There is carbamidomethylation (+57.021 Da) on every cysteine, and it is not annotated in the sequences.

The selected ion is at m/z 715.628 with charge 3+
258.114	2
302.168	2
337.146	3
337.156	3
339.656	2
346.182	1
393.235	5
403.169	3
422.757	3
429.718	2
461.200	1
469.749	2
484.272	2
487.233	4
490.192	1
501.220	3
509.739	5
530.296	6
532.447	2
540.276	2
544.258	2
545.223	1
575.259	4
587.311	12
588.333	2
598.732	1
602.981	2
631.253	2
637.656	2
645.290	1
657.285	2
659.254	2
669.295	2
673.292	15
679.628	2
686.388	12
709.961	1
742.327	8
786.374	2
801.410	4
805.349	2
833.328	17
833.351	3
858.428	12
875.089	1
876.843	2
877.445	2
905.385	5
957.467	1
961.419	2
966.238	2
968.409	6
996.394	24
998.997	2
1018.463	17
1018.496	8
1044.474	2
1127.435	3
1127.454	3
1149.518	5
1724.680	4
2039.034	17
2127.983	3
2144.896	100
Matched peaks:
393.235  y3+
530.296  y4+
587.311  y5+
686.388  y6+
801.410  y7+
858.428  y8+
429.718  y8++
1018.463  y9+
509.739  y9++
1149.518  y10+
575.259  y10++
487.233  b5+
544.258  b6+
673.292  b7+
337.156  b7++
833.328  b8+
996.394  b9+
1127.435  b10+
876.843  b16++
501.220  y9-NH3++
490.192  b9-NH3++
709.961  precursor-NH3+++
2144.896  precursor+
Proposed peptide: RSGGEGECYMCGDVGHFAR
Conf.: 99%
Monoisotopic mass: 2143.8622 Da; Bonds covered: 12 of 18; Precursor neutral mass: 2143.862 Da

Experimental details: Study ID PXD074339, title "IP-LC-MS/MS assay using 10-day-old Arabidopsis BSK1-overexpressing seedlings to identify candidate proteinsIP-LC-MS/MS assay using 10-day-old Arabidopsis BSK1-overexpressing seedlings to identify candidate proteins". The sample material stems from Arabidopsis thaliana. Sample details: material: seedlings; time: 10 days; extract: anti-GFP immunoprecipitation. Protease used: trypsin. Instrument and fragmentation method: timsTOF Pro, CID.